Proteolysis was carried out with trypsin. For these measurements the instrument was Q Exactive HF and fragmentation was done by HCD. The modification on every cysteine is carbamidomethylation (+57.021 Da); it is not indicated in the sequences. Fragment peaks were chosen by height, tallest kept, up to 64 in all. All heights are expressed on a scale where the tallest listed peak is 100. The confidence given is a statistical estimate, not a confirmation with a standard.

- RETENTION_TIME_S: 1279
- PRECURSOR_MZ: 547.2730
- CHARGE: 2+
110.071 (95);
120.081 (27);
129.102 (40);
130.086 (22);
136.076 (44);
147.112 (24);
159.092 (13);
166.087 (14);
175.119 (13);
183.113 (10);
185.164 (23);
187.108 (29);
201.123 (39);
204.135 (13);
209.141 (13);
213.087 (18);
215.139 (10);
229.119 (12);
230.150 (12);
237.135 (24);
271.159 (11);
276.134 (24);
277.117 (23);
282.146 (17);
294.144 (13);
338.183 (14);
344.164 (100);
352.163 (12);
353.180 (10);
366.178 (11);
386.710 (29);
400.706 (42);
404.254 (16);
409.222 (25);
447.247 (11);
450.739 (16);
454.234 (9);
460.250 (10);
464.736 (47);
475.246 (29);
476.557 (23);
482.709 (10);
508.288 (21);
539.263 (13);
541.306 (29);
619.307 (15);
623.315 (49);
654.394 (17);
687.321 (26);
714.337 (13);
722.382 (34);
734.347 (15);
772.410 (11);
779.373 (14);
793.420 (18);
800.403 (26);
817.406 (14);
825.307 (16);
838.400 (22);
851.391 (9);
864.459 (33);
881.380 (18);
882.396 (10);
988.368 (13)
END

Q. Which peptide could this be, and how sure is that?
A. HVTHPDIQF
Reliability: 98%

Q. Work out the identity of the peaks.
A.
| m/z | ion |
|---|---|
| 110.07 | imm H |
| 120.08 | imm F |
| 166.09 | y1 |
| 209.14 | a2 |
| 229.12 | b4-H2O++ |
| 237.14 | b2 |
| 276.13 | y2-H2O |
| 277.12 | y2-NH3 |
| 294.14 | y2 |
| 338.18 | b3 |
| 344.16 | b6++ |
| 400.71 | b7++ |
| 447.25 | a4 |
| 464.74 | b8++ |
| 475.25 | b4 |
| 619.31 | y5 |
| 687.32 | b6 |
| 772.41 | a7 |
| 800.40 | b7 |

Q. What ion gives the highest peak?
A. m/z 344.164 is due to b6++, that is, the first 6 residues (HVTHPD), charge 2+.

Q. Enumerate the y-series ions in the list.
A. y1, y2 and y5.